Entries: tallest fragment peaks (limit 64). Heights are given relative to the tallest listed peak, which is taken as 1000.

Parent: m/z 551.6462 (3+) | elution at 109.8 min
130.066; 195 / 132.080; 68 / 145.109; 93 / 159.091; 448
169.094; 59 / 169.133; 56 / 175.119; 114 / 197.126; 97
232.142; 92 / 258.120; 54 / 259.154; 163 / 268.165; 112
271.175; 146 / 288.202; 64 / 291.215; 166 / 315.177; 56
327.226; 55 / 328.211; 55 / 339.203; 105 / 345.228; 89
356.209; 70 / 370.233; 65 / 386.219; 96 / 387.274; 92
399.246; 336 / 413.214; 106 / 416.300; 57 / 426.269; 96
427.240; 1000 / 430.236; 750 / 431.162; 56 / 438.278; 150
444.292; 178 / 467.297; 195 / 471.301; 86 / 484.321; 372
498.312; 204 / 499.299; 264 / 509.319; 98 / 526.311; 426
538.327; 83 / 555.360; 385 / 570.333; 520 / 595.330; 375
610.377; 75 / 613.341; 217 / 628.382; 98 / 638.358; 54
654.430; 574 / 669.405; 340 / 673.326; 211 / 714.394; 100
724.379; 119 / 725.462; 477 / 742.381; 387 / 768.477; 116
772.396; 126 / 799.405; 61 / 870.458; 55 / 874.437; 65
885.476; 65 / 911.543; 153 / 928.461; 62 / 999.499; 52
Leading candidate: [iTRAQ4plex]-GGPAVSEWAVAPVIR
Confidence: 0.99
PTMs: an iTRAQ 4-plex tag on the N-terminus | Molecular formula: C73[13C]3H121N20[15N]O20 | Calculated mass: 1651.9168 Da | Precursor error: -0.0 ppm | Bond coverage: 13 of 14 | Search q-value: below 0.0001 | Source protein: Translation initiation factor IF-2 (infB, B7J4D4) | Measured neutral mass: 1651.917 Da
Interpreted peaks: 145.11 is intact tag | 159.09 is immonium W | 175.12 is y1 | 259.15 is b2 | 268.17 is int(PAV) | 271.18 is y2-NH3 | 288.20 is y2 | 328.21 is a3 | 339.20 is int(AVAP) | 356.21 is b3 | 387.27 is y3 | 399.25 is a4 | 427.24 is b4 | 467.30 is y4-NH3 | 484.32 is y4 | 498.31 is a5 | 526.31 is b5 | 538.33 is y5-NH3 | 555.36 is y5 | 595.33 is b6-H2O | 613.34 is b6 | 654.43 is y6 | 724.38 is b7-H2O | 725.46 is y7 | 742.38 is b7 | 911.54 is y8 | 928.46 is b8 | 999.50 is b9

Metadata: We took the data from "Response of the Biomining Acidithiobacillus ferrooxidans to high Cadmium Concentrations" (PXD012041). The sample was obtained from Acidithiobacillus ferrooxidans ATCC 53993. Experimental condition: strain: ATCC 53993; material: cells; itraq mix: control (114), adapted to 100 mM CdSO4 (115), 60 min shock in 75 mM CdSO4 (116). The peptides result from digestion with trypsin. The experiment used TripleTOF 5600 as its mass spectrometer.